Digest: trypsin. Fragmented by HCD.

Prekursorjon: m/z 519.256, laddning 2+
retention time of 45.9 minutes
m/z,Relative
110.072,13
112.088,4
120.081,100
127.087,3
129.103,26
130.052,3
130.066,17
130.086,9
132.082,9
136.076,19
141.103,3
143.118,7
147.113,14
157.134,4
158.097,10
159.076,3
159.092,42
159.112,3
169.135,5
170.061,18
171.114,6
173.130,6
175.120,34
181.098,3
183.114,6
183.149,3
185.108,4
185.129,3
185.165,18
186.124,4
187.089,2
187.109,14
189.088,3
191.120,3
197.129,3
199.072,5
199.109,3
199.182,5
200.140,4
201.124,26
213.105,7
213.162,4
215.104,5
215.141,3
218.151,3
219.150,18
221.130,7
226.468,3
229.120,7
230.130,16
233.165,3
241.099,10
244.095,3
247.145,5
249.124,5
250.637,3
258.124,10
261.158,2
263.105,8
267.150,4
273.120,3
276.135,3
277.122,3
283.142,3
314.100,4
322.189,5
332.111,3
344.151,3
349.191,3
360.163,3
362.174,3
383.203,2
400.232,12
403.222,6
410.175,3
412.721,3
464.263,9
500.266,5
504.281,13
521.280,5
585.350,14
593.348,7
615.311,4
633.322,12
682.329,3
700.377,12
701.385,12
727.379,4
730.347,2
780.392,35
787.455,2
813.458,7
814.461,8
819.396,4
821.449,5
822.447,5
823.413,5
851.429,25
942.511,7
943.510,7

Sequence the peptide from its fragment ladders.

Precursor neutral mass is 1036.497 Da (m/z 519.256, charge state 2+).

The y series is read from the C-terminus and starts from water plus a proton (19.018):
y1 175.120: +156.102 = R
y(n) 504.281: +329.161 = a gap that this step does not resolve
y(n) 633.322: +129.041 = E
y(n) 780.392: +147.070 = F
y(n) 851.429: +71.037 = A
Taking the last y ion from MH+ leaves 186.08 = W

Sequence with mass gaps: WAFE{329.161}R.

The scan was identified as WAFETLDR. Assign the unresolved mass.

- TLD: calculated 329.159, observed 329.161
Peptide mass: 1036.498 Da (calculated).

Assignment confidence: confident, 99%
Peaks accounted for: F immonium (120.081), W immonium (159.092), y6 (780.392), y1 (175.120), y7 (851.429), a2 (230.130), y4 (504.281), y5 (633.322), b2 (258.124), R-NH3 immonium (112.088), y5-H2O (615.311), y2-NH3 (273.120)